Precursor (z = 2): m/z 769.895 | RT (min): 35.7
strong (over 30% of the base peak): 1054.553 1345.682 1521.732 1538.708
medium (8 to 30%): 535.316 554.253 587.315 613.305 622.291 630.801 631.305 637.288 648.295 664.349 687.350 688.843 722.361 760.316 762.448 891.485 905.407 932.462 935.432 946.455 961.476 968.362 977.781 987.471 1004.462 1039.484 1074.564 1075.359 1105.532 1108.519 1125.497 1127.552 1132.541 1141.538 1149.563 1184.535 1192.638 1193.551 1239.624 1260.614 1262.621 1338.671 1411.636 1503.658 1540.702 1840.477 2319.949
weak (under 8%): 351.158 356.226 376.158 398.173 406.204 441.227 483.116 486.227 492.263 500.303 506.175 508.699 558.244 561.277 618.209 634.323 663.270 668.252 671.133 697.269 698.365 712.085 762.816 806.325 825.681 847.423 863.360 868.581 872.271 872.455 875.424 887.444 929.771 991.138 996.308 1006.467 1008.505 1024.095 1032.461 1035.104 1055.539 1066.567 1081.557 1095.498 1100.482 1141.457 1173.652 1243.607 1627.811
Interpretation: AEVGQYEQVKQLF (prob. 0.99)
Molecular formula: C70H107N17O22; Calculated monoisotopic mass: 1537.7777 Da; Backbone bonds with an ion: 10 of 12; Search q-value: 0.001; Protein match: CCR4-NOT transcription complex subunit 1 (CNOT1, A5YKK6); Residues: 461-473; Organism: Homo sapiens; Neutral mass: 1537.775 Da; Residues whose order the peaks leave open: A1-E2, G4-Q5
Fragment ions: 1054.553: y8; 1239.624: y10; 535.316: y4; 905.407: b8; 1004.462: b9; 1260.614: b11; 1338.671: y11; 891.485: y7; 630.801: b11(2+); 687.350: b12(2+); 762.448: y6; 1132.541: b10; 648.295: b6; 760.316: b7-17; 622.291: b11-17(2+); 356.226: internal QVK; 1055.539: y8 13C; 1243.607: b11-17

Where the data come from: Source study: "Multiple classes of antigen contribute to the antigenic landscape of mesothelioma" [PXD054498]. In terms of species, the sample is from Homo sapiens. Prep note: protease digestion skipped. The measurements were made on Bruker Daltonics timsTOF series.